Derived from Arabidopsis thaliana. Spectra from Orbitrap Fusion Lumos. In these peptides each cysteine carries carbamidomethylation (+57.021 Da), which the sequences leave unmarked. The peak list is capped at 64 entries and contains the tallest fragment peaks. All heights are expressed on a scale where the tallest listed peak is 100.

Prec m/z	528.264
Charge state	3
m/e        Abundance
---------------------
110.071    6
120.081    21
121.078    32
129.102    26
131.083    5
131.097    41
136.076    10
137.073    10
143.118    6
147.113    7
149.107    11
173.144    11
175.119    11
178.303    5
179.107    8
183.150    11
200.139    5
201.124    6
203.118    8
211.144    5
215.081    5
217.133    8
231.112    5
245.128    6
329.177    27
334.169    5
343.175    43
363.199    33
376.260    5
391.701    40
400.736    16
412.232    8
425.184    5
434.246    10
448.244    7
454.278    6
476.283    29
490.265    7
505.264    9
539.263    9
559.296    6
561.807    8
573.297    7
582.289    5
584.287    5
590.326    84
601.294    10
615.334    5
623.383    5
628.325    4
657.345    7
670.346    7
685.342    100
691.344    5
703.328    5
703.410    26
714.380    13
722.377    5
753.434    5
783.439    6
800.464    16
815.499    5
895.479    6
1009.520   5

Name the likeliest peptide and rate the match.
RAPSFS(+79.97)GPLNLSTR
Assignment confidence: 0.98

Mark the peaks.
F immonium at 120.081 | y1 at 175.119 | int. PL-CO at 183.150 | int. LS at 201.124 | int. PL at 211.144 | b7-H3PO4 2+ at 343.175 | y3 at 363.199 | b8-H3PO4 2+ at 391.701 | y7 2+ at 400.736 | b4 at 412.232 | b9-H3PO4 2+ at 448.244 | y4 at 476.283 | b10-H3PO4 2+ at 505.264 | b5 at 559.296 | b11-H3PO4 2+ at 561.807 | y5-NH3 at 573.297 | y5 at 590.326 | b6-H3PO4 at 628.325 | b7-H3PO4 at 685.342 | y6 at 703.410 | y7-NH3 at 783.439 | y7 at 800.464 | b9-H3PO4 at 895.479 | b10-H3PO4 at 1009.520

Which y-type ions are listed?
y1, y3, y4, y5, y6 and y7.

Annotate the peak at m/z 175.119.
The peak at m/z 175.119 is y1: the last residue (R), charge 1+.